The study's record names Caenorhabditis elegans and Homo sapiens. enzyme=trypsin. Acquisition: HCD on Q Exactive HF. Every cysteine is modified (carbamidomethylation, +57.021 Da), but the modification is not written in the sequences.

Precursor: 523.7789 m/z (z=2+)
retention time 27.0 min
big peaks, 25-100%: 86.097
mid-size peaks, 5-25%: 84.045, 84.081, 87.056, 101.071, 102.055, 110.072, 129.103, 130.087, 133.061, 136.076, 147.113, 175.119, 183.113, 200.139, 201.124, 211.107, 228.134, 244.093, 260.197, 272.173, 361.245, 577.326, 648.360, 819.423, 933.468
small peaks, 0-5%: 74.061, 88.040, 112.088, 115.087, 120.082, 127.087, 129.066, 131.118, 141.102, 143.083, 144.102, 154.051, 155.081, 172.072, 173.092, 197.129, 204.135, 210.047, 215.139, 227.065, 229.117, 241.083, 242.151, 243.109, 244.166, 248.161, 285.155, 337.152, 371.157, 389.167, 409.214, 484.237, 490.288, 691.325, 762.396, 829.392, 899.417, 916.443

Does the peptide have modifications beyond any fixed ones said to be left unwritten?
No modification to report.

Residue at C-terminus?
That is lysine (K).

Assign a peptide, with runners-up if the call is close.
INGNASETIK, probability 99%

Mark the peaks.
y1 147.113
y2 260.197
y3 361.245
y4 490.288
y5 577.326
y6 648.360
y7 762.396
y8 819.423
y9 933.468
b2 228.134
b3 285.155
y1-H2O 129.103
y1-NH3 130.087
y9-NH3 916.443
b2-NH3 211.107
a2 200.139
int. NG 172.072
int. TI-H2O 197.129
int. TI 215.139
int. GNA 243.109
int. ASET 389.167
immonium T 74.061
immonium E-H2O 84.045
immonium K-NH3 84.081
immonium L/I 86.097
immonium N 87.056
immonium E 102.055

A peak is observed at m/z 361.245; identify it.
The peak at m/z 361.245 comes from y3, that is, the last 3 residues (TIK), charge 1+.